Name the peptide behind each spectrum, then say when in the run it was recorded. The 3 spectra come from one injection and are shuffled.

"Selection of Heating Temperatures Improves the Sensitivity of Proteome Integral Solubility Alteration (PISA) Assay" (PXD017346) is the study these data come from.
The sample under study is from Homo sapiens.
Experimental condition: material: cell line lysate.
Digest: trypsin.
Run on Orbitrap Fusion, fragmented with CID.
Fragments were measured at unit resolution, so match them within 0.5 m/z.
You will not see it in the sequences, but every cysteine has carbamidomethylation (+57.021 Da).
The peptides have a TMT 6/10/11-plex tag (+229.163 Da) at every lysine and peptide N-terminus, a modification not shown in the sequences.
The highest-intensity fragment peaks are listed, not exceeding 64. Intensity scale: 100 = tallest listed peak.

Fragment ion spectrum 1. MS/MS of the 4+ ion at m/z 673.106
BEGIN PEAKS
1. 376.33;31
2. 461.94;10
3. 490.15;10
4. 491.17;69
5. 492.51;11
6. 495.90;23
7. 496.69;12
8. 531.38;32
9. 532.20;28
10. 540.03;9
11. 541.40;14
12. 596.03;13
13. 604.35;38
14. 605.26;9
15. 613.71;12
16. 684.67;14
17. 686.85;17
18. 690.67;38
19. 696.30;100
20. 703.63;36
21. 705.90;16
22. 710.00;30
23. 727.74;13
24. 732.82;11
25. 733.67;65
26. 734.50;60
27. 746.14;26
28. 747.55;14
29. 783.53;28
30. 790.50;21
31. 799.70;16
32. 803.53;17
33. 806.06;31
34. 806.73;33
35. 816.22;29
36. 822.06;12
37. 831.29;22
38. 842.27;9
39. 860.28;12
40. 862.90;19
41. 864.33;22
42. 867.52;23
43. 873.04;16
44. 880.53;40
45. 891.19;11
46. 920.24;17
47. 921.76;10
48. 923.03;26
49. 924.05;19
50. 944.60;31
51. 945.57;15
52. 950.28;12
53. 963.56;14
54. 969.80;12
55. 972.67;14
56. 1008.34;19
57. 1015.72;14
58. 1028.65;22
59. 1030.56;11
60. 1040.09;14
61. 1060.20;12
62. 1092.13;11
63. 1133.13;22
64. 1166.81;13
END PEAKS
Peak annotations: 376.33 [y1] | 491.17 [y2] | 604.35 [y3] | 806.06 [y13++] | 950.28 [y16++] | 1092.13 [y19++] | 790.50 [b5] | 727.74 [b11++] | 923.03 [b15++] | 972.67 [b16++] | 490.15 [b2-NH3] | 1008.34 [b7 or b17++] | 605.26 [y3 13C]
Interpretation: YNALVMSAFNNDAGFVAALDK
Confidence in the match: very high
Recorded at 66.1 min

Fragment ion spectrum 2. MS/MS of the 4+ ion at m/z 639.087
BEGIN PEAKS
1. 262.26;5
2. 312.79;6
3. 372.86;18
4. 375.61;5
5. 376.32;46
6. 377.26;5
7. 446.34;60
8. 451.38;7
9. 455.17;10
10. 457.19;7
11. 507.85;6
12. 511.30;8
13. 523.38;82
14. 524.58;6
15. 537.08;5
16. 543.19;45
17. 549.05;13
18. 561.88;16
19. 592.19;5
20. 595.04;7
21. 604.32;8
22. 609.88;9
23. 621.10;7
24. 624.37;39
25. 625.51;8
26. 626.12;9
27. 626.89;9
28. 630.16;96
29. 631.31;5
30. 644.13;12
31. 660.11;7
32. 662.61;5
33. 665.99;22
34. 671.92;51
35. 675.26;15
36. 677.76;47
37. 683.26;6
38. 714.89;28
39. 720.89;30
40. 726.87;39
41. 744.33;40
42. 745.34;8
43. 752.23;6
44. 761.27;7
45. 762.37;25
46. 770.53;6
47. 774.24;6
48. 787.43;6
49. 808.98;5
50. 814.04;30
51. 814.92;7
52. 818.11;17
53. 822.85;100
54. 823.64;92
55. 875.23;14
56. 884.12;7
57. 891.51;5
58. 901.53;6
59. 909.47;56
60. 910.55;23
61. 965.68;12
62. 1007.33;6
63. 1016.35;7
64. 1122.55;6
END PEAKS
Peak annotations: 376.32 [y1] | 523.38 [y2] | 262.26 [y2++] | 624.37 [y3] | 312.79 [y3++] | 787.43 [y4] | 901.53 [y5] | 451.38 [y5++] | 507.85 [y6++] | 595.04 [y8++] | 822.85 [y12++] | 457.19 [b2] | 604.32 [b3] | 675.26 [b4] | 762.37 [b5] | 909.47 [b6] | 683.26 [b10++] | 726.87 [b11++] | 884.12 [b14++] | 965.68 [b15++] | 714.89 [y10-H2O++] | 814.04 [y12-H2O++] | 744.33 [b5-H2O] | 891.51 [b6-H2O] | 609.88 [b9-H2O++] | 818.11 [b13-H2O++] | 875.23 [b14-H2O++] | 377.26 [y1 13C] | 625.51 [y3 13C] | 745.34 [b5-H2O 13C] | 910.55 [b6 13C]
Interpretation: NLFASFPTEESSINYTFK
Confidence in the match: very high
Recorded at 54.0 min

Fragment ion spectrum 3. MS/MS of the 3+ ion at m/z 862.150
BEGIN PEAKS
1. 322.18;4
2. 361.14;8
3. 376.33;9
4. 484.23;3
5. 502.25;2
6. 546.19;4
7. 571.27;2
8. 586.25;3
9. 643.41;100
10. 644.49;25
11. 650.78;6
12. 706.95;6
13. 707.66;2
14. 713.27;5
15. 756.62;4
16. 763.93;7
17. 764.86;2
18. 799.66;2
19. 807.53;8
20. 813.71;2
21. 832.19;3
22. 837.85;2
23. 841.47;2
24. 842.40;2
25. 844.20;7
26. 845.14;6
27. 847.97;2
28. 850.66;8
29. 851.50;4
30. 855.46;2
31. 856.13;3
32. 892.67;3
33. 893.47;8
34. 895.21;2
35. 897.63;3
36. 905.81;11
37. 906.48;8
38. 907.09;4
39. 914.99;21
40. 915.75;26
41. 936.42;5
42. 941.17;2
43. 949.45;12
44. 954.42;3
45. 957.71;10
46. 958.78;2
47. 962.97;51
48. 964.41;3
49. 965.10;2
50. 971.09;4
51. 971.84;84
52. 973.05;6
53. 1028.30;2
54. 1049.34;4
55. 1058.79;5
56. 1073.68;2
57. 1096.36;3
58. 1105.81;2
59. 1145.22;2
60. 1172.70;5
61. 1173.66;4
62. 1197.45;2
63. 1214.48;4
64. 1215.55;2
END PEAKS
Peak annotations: 376.33 [y1] | 756.62 [y5] | 1058.79 [y8] | 1172.70 [y9] | 893.47 [y14++] | 361.14 [b1] | 706.95 [b9++] | 807.53 [b11++] | 914.99 [b13++] | 905.81 [b13-H2O++] | 643.41 [y4 or y10++] | 962.97 [b14-H2O++ or b14-NH3++] | 971.84 [b14++ or y7] | 1173.66 [y9 13C]
Interpretation: MRPWLEEQINSNTIPGLK
Confidence in the match: very high
Recorded at 43.0 min